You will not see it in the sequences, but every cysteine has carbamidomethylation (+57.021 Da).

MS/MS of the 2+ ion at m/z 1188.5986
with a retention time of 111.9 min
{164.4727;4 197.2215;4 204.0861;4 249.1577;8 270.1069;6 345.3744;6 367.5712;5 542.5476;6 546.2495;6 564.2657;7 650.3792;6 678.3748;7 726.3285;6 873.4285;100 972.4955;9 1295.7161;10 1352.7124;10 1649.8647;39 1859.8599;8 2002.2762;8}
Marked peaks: 249.16 [a2]; 546.25 [b5-H2O]; 564.27 [b5]; 873.43 [y9]; 972.50 [y10]; 1295.72 [y13]; 1649.86 [y17]
Likeliest peptide: YIDTAYPAEGPLLVPGGESELGK
Chance of being right: 0.60
Measured neutral mass: 2375.183 Da

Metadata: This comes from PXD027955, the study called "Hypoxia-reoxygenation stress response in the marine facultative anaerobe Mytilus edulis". In terms of species, the sample is from Mytilus edulis. Conditions of this sample: material: digestive gland mitochondria; extract: phosphoprotein enrichment; treatment: hypoxia-reoxygenation (10 min anoxia, 15 min reoxygenation). The sample was digested using trypsin. The data come from Q Exactive.